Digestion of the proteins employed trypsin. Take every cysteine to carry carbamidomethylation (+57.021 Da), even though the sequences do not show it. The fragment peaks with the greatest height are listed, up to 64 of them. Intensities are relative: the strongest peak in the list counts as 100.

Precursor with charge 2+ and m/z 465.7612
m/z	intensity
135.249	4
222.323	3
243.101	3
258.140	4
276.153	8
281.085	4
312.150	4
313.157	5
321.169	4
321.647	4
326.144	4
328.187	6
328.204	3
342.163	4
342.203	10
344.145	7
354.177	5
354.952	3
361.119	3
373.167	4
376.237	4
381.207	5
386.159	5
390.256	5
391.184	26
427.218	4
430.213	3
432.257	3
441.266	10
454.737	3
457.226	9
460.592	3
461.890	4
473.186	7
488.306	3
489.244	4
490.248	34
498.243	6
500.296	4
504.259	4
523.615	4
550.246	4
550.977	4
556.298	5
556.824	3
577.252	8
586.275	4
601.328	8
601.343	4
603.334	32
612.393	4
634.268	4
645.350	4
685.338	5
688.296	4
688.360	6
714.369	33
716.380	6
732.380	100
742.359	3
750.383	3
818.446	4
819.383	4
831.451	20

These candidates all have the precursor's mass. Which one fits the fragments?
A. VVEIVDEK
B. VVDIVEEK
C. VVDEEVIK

VVEIVDEK, option A. Matched b and y ion counts: 8 for A, 4 for B and 3 for C.

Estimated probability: 99%
Assigned peaks: 276.15 = y2+, 328.19 = b3+, 342.20 = int. VEI, 344.15 = int. VDE, 373.17 = y3-H2O+, 391.18 = y3+, 441.27 = b4+, 457.23 = int. EIVD, 490.25 = y4+, 603.33 = y5+, 714.37 = y6-H2O+, 732.38 = y6+, 831.45 = y7+